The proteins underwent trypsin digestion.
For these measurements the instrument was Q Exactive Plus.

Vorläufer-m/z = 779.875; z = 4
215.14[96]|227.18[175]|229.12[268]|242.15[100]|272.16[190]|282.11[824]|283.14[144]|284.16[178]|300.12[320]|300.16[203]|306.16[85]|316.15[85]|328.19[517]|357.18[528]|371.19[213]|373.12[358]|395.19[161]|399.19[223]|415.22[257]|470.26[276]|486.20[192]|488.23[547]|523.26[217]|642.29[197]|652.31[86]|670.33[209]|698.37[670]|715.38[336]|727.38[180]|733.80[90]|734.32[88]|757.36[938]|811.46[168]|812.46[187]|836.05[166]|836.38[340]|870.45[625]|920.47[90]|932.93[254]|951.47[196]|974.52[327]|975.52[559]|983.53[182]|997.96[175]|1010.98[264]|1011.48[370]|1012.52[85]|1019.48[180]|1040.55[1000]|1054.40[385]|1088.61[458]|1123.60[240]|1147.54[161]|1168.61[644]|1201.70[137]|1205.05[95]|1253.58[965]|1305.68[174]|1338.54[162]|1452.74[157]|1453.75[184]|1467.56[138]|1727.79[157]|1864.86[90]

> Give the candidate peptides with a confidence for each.
  VLDSPVPDC[+57.0215]LGVHC[+57.0215]DFHQGLLSFYNAR - very high

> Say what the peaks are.
523.26	y4
670.33	y5
757.36	y6
870.45	y7
983.53	y8
1040.55	y9
1168.61	y10
1305.68	y11
1452.74	y12
1727.79	y14
1864.86	y15
932.93	y15^2+
1010.98	y17^2+
1147.54	y19^2+
1205.05	y20^2+
1253.58	y21^2+
836.05	y21^3+
328.19	b3
415.22	b4
282.11	internal DSP-H2O
284.16	internal SPV
300.12	internal DSP
316.15	internal LDS
373.12	internal PDC[+57.0215]
399.19	internal DSPV
486.20	internal PDC[+57.0215]L
642.29	internal PDC[+57.0215]LGV
836.38	y21^3+ 13C
1011.48	y17^2+ 13C
1453.75	y12 13C